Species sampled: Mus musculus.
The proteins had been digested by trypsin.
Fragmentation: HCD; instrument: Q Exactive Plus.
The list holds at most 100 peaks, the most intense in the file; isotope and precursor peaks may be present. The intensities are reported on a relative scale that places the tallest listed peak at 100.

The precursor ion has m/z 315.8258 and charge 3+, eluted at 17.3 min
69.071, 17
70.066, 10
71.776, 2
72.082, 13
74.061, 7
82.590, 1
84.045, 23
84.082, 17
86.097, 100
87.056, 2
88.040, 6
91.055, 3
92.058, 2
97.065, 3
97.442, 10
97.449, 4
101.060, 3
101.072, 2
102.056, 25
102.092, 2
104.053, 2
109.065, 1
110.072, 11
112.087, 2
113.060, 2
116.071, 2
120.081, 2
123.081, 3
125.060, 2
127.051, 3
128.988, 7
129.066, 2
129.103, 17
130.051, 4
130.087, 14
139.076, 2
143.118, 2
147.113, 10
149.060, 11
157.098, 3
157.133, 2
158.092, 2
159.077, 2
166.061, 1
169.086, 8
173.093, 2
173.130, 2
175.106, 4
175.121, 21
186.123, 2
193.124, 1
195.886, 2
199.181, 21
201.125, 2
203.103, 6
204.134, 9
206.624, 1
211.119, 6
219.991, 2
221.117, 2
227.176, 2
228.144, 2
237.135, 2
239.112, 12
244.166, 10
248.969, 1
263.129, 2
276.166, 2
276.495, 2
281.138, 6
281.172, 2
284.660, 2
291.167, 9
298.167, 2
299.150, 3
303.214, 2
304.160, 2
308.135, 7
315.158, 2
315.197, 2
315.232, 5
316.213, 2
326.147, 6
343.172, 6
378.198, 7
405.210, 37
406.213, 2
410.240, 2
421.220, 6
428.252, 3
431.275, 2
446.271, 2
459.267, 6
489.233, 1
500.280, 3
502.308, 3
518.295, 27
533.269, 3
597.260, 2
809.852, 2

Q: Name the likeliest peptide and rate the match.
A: THSIESSGK (high)

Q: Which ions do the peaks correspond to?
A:
- 147.113: y(1)
- 74.061: y(1)++
- 204.134: y(2)
- 291.167: y(3)
- 378.198: y(4)
- 239.112: b(2)
- 326.147: b(3)
- 129.103: y(1)-H2O
- 130.087: y(1)-NH3
- 186.123: y(2)-H2O
- 489.233: y(5)-H2O
- 308.135: b(3)-H2O
- 421.220: b(4)-H2O
- 211.119: a(2)
- 84.045: imm E-H2O
- 84.082: imm K-NH3
- 86.097: imm L/I
- 102.056: imm E
- 110.072: imm H